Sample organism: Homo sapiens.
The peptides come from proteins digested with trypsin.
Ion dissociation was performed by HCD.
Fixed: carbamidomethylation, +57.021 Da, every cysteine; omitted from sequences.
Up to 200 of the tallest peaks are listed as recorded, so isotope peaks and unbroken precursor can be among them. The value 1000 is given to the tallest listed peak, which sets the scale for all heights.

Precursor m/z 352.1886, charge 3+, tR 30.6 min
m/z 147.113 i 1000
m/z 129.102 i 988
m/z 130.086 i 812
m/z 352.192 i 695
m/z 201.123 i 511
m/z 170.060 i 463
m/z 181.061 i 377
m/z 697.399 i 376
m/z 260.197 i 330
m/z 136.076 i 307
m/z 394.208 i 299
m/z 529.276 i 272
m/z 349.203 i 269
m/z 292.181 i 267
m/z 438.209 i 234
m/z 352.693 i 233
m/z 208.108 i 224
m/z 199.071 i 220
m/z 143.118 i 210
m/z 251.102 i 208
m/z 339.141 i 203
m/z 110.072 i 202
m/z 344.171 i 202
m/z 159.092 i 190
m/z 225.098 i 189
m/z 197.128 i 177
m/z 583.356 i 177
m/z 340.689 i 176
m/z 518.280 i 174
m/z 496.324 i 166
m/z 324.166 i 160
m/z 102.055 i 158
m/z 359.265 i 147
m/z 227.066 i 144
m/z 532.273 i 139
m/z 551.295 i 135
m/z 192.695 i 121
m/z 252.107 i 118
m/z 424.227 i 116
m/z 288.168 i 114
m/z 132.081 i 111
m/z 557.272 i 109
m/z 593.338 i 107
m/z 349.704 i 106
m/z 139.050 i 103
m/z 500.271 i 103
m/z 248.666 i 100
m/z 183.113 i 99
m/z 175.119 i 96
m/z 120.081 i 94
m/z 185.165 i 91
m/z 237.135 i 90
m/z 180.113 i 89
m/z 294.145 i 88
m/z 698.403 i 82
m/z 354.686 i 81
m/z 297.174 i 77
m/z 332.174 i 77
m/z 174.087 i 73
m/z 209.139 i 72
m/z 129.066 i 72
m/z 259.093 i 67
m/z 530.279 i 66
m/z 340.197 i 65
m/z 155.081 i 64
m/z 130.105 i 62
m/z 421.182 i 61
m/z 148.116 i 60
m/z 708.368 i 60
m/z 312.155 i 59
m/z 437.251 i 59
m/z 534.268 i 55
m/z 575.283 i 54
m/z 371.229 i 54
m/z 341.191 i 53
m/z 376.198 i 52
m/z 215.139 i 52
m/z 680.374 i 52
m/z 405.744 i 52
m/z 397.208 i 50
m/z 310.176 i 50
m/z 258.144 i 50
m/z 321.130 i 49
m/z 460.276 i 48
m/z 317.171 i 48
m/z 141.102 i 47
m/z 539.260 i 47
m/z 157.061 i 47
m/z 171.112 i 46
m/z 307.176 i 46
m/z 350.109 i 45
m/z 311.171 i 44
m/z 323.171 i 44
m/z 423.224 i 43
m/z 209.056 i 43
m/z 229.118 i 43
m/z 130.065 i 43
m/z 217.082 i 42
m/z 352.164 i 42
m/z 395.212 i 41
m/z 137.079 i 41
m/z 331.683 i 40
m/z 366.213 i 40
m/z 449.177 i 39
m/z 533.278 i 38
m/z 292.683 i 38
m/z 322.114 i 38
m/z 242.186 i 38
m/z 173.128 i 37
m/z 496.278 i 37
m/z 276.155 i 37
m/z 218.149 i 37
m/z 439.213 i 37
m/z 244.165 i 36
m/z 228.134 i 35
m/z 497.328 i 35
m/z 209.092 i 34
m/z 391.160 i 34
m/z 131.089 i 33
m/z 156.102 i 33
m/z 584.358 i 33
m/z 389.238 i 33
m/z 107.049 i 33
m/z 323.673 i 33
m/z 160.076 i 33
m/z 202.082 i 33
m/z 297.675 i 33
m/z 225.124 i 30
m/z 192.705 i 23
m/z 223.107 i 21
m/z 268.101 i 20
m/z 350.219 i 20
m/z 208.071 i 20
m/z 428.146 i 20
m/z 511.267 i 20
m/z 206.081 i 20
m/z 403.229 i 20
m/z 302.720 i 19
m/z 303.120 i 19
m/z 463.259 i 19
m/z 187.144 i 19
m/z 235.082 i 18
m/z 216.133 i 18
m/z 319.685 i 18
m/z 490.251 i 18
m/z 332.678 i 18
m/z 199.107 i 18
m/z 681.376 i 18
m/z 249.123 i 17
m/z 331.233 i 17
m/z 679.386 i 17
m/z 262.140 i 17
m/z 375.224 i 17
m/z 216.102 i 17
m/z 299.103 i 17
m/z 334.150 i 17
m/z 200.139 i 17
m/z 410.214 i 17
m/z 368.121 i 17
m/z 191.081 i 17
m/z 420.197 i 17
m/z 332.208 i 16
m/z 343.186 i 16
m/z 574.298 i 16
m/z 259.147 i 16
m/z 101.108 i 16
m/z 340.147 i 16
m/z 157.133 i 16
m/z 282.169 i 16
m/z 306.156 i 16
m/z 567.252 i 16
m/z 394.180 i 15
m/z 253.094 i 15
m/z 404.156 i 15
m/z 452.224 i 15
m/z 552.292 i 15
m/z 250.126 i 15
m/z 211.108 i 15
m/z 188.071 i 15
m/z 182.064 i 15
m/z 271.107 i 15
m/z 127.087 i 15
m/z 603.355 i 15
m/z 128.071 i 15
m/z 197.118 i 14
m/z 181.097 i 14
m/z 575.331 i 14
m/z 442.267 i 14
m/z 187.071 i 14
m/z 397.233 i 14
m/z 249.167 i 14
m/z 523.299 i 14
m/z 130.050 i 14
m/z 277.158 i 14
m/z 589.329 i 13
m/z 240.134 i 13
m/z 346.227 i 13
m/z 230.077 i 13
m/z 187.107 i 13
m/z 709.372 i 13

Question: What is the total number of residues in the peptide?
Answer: Length: 9 residues.

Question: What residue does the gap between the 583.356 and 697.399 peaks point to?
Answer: Observed 114.043, residue mass 114.043, matched to asparagine (N).

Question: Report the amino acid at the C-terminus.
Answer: Lysine (K).

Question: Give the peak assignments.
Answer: y(1) +K (147.113), y(2) +I (260.197), y(3) +V (359.265), y(4) +H (496.324), y(4)^2 (248.666), y(5) +S (583.356), y(5)^2 (292.181), y(6) +N (697.399), y(6)^2 (349.203), y(7)^2 +I (405.744), y(8)^2 +D (463.259), y(1)-H2O (129.102), y(1)-NH3 (130.086), y(2)-H2O (242.186), y(6)-H2O (679.386), y(6)-NH3 (680.374), y(6)-H2O^2 (340.197), y(6)-NH3^2 (340.689), y(7)-NH3^2 (397.233), b(2)-H2O (227.066), a(1) (102.055), a(2) (217.082), precursor^3 (352.192), int SHV-H2O (306.156), int NSH-H2O (321.130), int SHV (324.166), int NSH (339.141), int HVI (350.219), int SHVI (437.251), int NSHV (438.209), int INSH (452.224), Imm-K (101.108), Imm-H (110.072), y(1)-NH3 M+1 (131.089), y(1) M+1 (148.116), y(4)^2 M+1 (249.167), y(5)^2 M+1 (292.683), int NSH M+1 (340.147), y(6)-NH3^2 M+1 (341.191), y(6)^2 M+1 (349.704), int NSHV M+1 (439.213), y(4) M+1 (497.328), y(5) M+1 (584.358), y(6)-NH3 M+1 (681.376), y(6) M+1 (698.403)

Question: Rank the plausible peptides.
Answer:
1. EDINSHVIK (0.99)

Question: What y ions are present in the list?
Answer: y1, y2, y3, y4, y5, y6, y7 and y8.

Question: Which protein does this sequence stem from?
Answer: Coiled-coil domain-containing protein 186 (CCDC186, Q7Z3E2), residues 383 to 391.

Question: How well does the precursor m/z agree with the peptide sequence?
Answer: We calculate m/z 352.1891, so the error is -1.4 ppm.

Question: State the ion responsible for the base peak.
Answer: The ion at m/z 147.113 is y(1), corresponding to the last residue (K), charge 1+.